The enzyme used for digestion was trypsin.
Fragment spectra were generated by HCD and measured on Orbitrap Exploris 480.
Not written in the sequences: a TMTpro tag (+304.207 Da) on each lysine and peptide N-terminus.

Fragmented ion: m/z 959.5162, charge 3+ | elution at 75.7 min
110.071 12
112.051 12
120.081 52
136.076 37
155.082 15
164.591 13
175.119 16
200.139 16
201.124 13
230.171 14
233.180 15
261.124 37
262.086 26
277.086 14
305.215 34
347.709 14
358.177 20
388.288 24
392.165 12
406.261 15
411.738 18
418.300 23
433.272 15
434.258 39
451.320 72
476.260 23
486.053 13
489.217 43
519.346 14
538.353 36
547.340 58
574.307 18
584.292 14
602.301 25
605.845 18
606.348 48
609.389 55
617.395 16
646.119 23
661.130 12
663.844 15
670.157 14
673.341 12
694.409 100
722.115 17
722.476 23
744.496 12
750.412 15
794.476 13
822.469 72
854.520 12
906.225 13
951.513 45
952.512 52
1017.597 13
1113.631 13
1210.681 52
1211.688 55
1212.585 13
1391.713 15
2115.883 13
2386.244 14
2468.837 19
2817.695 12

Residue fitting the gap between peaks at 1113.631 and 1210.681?
The gap equals 97.050 and corresponds to proline (P), which has a residue mass of 97.053.

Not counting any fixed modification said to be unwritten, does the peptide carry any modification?
Yes, the following: oxidation on M6.

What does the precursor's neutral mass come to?
Neutral mass = 3 × (m/z − 1.00728) = 2875.527 Da.

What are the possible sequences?
ELFQEM[+15.9949]NIELVPPYMIASK (99%)

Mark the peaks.
694.409 b3
822.469 b4
451.320 y1
547.340 b2
1211.688 y8 isotope
609.389 y3
952.512 b5 isotope
120.081 F immonium
1210.681 y8
951.513 b5
489.217 int(PPYM)
434.258 b1
261.124 int(PY)
136.076 Y immonium
538.353 y2
305.215 intact tag
262.086 int(M[+15.9949]N)
602.301 int(PPYMI)
722.476 y4
358.177 int(PPY)
605.845 y8 2+
406.261 a1
277.086 int(EM[+15.9949])
519.346 a2
1113.631 y7
794.476 a4
1212.585 b7
673.341 int(PPYMIA)
392.165 int(PYM)

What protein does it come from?
Actin-like protein 6A (ACTL6A, O96019), residues 208 to 226.